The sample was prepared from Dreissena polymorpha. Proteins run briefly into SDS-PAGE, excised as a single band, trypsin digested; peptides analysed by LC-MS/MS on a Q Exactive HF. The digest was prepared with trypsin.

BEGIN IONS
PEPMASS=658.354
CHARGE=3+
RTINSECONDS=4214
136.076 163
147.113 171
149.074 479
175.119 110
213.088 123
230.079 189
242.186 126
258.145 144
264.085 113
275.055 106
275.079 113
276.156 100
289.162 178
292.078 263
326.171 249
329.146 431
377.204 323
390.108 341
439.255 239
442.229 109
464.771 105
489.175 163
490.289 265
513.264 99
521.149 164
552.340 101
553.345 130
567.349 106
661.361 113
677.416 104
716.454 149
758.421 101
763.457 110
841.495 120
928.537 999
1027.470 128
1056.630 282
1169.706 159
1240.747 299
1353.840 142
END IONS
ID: MC[+57.0215]NDVIALKPDLIITEK 99%
Modified residues: carbamidomethylation on C2; Elemental formula: C86H149N21O27S2; Share of listed intensity explained: 77%; Cleavages seen: 12 of 16; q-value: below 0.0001; Precursor neutral mass: 1972.040 Da
Identified fragments: [(147.113, "y(1)+"), (276.156, "y(2)+"), (377.204, "y(3)+"), (490.289, "y(4)+"), (716.454, "y(6)+"), (928.537, "y(8)+"), (464.771, "y(8)++"), (1056.630, "y(9)+"), (1169.706, "y(10)+"), (1240.747, "y(11)+"), (1353.840, "y(12)+"), (677.416, "y(12)++"), (841.495, "y(15)++"), (292.078, "b(2)+"), (521.149, "b(4)+"), (258.145, "y(2)-H2O+"), (264.085, "a(2)+"), (213.088, "int. PD"), (230.079, "int. ND"), (242.186, "int. LK"), (275.079, "int. C[+57.0215]N"), (326.171, "int. PDL"), (329.146, "int. NDV"), (390.108, "int. C[+57.0215]ND"), (439.255, "int. PDLI"), (442.229, "int. NDVI"), (489.175, "int. C[+57.0215]NDV"), (552.340, "int. PDLII")]